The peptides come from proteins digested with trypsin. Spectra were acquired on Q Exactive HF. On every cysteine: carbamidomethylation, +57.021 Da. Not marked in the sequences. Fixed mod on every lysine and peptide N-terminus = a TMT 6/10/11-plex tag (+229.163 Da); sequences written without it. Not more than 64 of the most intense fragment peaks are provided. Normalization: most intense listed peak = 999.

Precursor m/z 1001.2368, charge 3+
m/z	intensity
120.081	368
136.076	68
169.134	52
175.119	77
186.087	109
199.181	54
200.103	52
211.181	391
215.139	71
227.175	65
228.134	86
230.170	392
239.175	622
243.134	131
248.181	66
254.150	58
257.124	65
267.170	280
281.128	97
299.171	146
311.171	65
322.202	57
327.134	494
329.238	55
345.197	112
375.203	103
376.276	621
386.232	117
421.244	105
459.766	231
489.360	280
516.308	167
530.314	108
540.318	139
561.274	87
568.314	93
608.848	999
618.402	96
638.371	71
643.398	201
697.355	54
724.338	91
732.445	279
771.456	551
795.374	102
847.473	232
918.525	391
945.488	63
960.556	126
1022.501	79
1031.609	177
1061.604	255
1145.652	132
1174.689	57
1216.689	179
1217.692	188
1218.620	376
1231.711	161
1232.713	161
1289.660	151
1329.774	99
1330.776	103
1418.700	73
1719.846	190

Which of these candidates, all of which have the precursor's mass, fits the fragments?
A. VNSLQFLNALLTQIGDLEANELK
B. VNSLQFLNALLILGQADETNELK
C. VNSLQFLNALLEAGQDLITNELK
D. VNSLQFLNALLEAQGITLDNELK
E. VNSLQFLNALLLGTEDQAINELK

Option: D; peptide: VNSLQFLNALLEAQGITLDNELK. Ion types: b and y; matched: 13 for A, 13 for B, 14 for C, 18 for D and 13 for E.

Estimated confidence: near certain, 99%
Fragment matches: {"120.081": "imm(F)", "230.170": "intact tag", "257.124": "internal AQG", "299.171": "internal LNA", "329.238": "b1+", "375.203": "internal FLN", "376.276": "y1+", "489.360": "y2+", "530.314": "b3+", "618.402": "y3+", "643.398": "b4+", "732.445": "y4+", "771.456": "b5+", "847.473": "y5+", "918.525": "b6+", "960.556": "y6+", "1031.609": "b7+", "1061.604": "y7+", "1145.652": "b8+", "1174.689": "y8+", "1216.689": "b9+", "1217.692": "b9+ isotope", "1231.711": "y9+", "1232.713": "y9+ isotope", "1329.774": "b10+", "1330.776": "b10+ isotope"}